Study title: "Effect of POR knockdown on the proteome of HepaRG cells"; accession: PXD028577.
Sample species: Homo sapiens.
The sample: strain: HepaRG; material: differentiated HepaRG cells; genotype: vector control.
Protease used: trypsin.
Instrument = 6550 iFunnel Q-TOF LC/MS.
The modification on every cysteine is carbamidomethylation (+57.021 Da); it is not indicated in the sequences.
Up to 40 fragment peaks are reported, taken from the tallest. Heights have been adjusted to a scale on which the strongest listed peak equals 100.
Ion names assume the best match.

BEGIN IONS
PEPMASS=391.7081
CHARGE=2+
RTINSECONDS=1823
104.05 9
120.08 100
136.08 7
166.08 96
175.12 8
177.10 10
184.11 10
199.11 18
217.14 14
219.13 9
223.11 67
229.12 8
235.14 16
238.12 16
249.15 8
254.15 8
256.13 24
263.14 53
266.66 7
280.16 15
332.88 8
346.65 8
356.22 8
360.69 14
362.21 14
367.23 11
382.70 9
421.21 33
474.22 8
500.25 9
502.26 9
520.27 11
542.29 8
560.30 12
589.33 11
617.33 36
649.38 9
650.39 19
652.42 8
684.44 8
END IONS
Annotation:
y1: 166.08
y2: 223.11
y4: 421.21
y5: 520.27
b2: 263.14
b3: 362.21
b5: 560.30
b6: 617.33
y5-H2O: 502.26
b5-H2O: 542.29
a6: 589.33
parent-H2O(2+): 382.70
internal PT: 199.11
internal PTG-H2O: 238.12
internal PTG: 256.13
F immonium: 120.08
Y immonium: 136.08
Candidate sequences:
  VYVPTGF 0.80
Precursor neutral mass: 781.402 Da